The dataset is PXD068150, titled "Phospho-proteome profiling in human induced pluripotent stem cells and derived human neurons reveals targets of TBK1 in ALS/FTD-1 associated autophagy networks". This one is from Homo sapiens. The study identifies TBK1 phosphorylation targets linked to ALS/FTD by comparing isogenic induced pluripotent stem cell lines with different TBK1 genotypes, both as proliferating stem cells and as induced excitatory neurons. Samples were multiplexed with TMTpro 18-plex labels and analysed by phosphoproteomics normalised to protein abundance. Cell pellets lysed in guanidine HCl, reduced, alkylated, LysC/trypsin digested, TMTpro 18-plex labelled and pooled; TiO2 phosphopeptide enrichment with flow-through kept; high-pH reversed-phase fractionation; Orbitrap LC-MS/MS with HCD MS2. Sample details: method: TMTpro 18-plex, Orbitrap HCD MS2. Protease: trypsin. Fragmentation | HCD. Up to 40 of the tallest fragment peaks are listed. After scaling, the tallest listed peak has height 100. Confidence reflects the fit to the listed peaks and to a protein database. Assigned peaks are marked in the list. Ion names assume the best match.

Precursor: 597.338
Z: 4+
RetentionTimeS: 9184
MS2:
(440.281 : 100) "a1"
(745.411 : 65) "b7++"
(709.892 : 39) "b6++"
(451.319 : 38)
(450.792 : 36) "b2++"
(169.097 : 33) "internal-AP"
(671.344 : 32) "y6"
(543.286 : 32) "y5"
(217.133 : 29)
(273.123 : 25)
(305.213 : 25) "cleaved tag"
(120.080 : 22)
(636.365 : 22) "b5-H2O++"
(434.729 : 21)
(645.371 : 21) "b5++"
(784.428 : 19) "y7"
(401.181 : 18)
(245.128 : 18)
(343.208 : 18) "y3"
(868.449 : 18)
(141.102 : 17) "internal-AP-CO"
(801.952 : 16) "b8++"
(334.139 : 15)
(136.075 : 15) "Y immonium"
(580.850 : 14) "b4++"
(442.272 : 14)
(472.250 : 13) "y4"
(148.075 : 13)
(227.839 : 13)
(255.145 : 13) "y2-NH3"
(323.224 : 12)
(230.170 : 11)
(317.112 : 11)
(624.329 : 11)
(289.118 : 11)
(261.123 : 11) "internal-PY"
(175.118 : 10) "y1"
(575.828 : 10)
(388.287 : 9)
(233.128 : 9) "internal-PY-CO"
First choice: (tmtpro)-YK(tmtpro)PYEEALLQAEAPR (secure, 99%)
Mods: a TMTpro tag on the N-terminus and a TMTpro tag on K2
Molecular formula: C97[13C]14H174N22[15N]4O31
Explained intensity: 64%
Bonds covered: 11 of 14
Protein: Spliceosome associated factor 3, U4/U6 recycling protein (SART3, Q15020)
Species: Homo sapiens
Observed mass: 2385.323 Da
Order not shown by the fragments: Y1-K2, P3-Y4, A13-P14